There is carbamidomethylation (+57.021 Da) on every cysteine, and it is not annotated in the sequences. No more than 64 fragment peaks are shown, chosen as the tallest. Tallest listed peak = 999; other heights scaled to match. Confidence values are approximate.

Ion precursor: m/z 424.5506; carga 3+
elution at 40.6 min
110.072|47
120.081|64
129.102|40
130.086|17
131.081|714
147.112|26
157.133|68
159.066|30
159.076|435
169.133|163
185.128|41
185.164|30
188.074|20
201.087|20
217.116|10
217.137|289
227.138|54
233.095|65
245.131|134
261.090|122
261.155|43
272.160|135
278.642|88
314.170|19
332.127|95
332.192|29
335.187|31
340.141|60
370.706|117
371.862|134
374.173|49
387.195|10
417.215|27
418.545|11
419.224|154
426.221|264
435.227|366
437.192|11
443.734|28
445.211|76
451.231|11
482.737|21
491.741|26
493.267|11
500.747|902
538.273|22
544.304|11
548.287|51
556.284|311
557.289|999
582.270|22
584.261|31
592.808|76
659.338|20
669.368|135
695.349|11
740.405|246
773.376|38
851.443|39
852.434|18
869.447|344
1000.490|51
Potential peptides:
1) SALMEAIHSAGGK: 0.99
Formula: C53H90N16O18S
Calculated monoisotopic mass: 1270.6340 Da
Matched intensity: 90%
Cleavages seen: 11 of 12
Protein: Protein cordon-bleu (COBL, O75128)
Protein's organism: Homo sapiens
Residues the ladder does not order: none
What each peak is: 147.112 is y1, 261.155 is y3, 131.081 is y3++, 332.192 is y4, 419.224 is y5, 556.284 is y6, 669.368 is y7, 335.187 is y7++, 740.405 is y8, 370.706 is y8++, 869.447 is y9, 435.227 is y9++, 1000.490 is y10, 500.747 is y10++, 557.289 is y11++, 371.862 is y11+++, 592.808 is y12++, 159.076 is b2, 272.160 is b3, 129.102 is y1-H2O, 130.086 is y1-NH3, 538.273 is y6-H2O, 851.443 is y9-H2O, 426.221 is y9-H2O++, 491.741 is y10-H2O++, 548.287 is y11-H2O++, 418.545 is p-H2O+++, 157.133 is internal AL-CO, 185.128 is internal AL, 201.087 is internal EA, 217.137 is internal LM-CO, 233.095 is internal ME-CO, 245.131 is internal LM, 261.090 is internal ME, 314.170 is internal EAI, 332.127 is internal MEA, 374.173 is internal LME, 445.211 is internal ALME, 451.231 is internal EAIH, 110.072 is imm. H

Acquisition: Derived from Homo sapiens. The spectra were recorded with HCD fragmentation.